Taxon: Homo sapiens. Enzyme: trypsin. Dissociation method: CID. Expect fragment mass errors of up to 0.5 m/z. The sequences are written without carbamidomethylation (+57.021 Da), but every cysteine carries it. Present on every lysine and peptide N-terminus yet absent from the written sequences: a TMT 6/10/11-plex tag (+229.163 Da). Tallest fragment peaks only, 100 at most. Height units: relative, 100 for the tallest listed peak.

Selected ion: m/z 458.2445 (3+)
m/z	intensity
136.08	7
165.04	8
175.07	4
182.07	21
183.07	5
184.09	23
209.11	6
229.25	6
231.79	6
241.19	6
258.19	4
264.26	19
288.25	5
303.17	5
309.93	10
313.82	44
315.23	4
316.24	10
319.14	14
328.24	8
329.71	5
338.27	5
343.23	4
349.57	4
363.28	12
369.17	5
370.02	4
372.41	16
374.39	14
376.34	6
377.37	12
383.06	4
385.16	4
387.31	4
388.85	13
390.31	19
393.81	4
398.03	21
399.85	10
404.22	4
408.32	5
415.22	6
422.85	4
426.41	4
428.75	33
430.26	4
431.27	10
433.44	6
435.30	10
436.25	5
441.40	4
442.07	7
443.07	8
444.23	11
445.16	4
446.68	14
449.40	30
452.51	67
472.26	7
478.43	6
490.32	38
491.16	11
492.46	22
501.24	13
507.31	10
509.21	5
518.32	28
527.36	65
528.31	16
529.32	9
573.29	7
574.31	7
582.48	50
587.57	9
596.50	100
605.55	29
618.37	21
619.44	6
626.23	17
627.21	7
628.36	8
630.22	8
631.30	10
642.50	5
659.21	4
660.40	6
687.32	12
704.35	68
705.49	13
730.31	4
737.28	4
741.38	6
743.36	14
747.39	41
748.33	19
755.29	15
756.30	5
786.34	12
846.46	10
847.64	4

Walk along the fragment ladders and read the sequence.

Taking the precursor at m/z 458.2445 with its charge of 3+, we get a neutral mass of 1371.712 Da.

From a start of water plus a proton (19.018), the y ions read from the C-terminal end:
y1 182.07: +163.05 = Y
y2 319.14: +137.07 = H
y3 390.31: +71.17 = A
y4 527.36: +137.05 = H
y5 626.23: +98.87 = V
y6 755.29: +129.06 = E
Between the last y ion and the whole peptide (MH+): 617.43 = an unassigned stretch

The b series is read from the N-terminus and starts from a proton (1.007):
b2 490.32: +489.31 = maybe E + M, or F + L/I, or L/I + M(+15.99), or P + Y, after taking off the terminal +229.16; order not shown
b3 618.37: +128.05 = Q
b4 747.39: +129.02 = E
b5 846.46: +99.07 = V

So far the sequence reads [gap 489.31]QEVHAHY, with masses in place of the unread parts.

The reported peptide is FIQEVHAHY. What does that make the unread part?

- [TMT6plex]-FI: calculated 489.315, observed 489.31
The peptide's calculated mass is 1371.714 Da.

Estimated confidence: very strong
Peak annotations: 136.08 immonium Y; 182.07 y1; 264.26 y4(2+); 313.82 y5(2+); 319.14 y2; 374.39 b4(2+); 390.31 y3; 452.51 p-18(3+); 472.26 b2-18; 490.32 b2; 491.16 b2 13C; 492.46 b6(2+); 527.36 y4; 528.31 y4 13C; 596.50 b8(2+); 618.37 b3; 619.44 b3 13C; 626.23 y5; 627.21 y5 13C; 747.39 b4; 748.33 b4 13C; 755.29 y6; 756.30 y6 13C; 846.46 b5; 847.64 b5 13C